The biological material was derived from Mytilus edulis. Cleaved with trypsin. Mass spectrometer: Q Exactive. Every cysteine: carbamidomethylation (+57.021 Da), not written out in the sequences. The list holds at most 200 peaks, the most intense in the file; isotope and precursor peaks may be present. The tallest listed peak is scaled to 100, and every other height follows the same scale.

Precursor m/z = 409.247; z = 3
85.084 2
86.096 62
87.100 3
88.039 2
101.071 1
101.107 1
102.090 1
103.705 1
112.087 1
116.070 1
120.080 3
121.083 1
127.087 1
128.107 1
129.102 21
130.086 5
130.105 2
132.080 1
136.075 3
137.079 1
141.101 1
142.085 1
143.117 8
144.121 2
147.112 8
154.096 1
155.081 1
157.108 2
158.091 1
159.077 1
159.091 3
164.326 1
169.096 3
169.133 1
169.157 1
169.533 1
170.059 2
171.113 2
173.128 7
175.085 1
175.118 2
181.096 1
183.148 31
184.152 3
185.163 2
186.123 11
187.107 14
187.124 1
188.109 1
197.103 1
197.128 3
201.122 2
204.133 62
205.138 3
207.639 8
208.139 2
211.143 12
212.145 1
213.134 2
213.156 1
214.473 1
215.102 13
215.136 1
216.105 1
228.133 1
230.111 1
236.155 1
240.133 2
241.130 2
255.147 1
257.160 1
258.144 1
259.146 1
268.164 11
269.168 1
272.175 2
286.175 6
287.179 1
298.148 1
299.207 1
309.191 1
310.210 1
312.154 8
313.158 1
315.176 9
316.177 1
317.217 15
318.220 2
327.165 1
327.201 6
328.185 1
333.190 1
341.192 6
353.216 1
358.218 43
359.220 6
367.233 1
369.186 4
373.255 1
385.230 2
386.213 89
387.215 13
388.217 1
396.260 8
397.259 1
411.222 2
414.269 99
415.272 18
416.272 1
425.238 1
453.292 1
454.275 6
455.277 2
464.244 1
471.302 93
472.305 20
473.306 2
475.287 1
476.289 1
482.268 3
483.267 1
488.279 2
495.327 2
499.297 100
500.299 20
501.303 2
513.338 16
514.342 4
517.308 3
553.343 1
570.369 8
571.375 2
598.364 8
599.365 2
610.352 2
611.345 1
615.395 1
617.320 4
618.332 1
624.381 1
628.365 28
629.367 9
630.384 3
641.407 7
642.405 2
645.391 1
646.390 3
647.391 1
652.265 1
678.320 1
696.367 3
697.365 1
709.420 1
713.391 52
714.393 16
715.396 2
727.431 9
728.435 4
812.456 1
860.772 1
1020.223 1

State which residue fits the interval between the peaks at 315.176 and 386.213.
The residue mass of alanine (A) is 71.037, which matches the gap of 71.037.

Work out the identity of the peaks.
  86.096 immonium L/I
  87.100 immonium L/I 13C
  88.039 immonium D
  101.107 immonium K
  112.087 immonium R-NH3
  129.102 y1-H2O
  130.086 y1-NH3
  130.105 y1-H2O 13C
  143.117 int. IG-CO
  144.121 int. IG-CO 13C
  147.112 y1
  158.091 b3++
  159.077 int. TG
  169.133 int. VP-CO
  171.113 int. IG
  183.148 int. PI-CO
  184.152 int. PI-CO 13C
  186.123 y2-H2O
  187.107 y2-NH3
  187.124 y2-H2O 13C
  188.109 y2-NH3 13C
  197.128 int. VP
  204.133 y2
  205.138 y2 13C
  207.639 y4++
  208.139 y4++ 13C
  211.143 int. PI
  212.145 int. PI 13C
  215.102 int. VD
  216.105 int. VD 13C
  230.111 int. TGA
  241.130 b2-NH3
  268.164 int. PIG
  269.168 int. PIG 13C
  298.148 b3-NH3
  299.207 y3-H2O
  310.210 int. VPI
  312.154 int. DVP
  313.158 int. DVP 13C
  315.176 b3
  316.177 b3 13C
  317.217 y3
  318.220 y3 13C
  328.185 int. IVD
  358.218 a4
  359.220 a4 13C
  367.233 int. VPIG
  369.186 b4-NH3
  386.213 b4
  387.215 b4 13C
  388.217 b4 13C2
  396.260 y4-H2O
  411.222 int. VDVP
  414.269 y4
  415.272 y4 13C
  416.272 y4 13C2
  425.238 int. DVPI
  471.302 a5
  472.305 a5 13C
  473.306 a5 13C2
  482.268 b5-NH3
  483.267 b5-NH3 13C
  499.297 b5
  500.299 b5 13C
  501.303 b5 13C2
  513.338 y5
  514.342 y5 13C
  570.369 a6
  571.375 a6 13C
  598.364 b6
  599.365 b6 13C
  610.352 y6-H2O
  628.365 y6
  629.367 y6 13C
  696.367 b7-NH3
  697.365 b7-NH3 13C
  709.420 y7-H2O
  713.391 b7
  714.393 b7 13C
  715.396 b7 13C2
  727.431 y7
  728.435 y7 13C
  812.456 b8

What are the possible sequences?
#1 RTGAIVDVPIGK | confident, 99%

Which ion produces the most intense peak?
The peak at m/z 499.297 is b5: the first 5 residues (RTGAI), charge 1+.

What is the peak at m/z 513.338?
The ion at m/z 513.338 is y5, corresponding to the last 5 residues (VPIGK), charge 1+.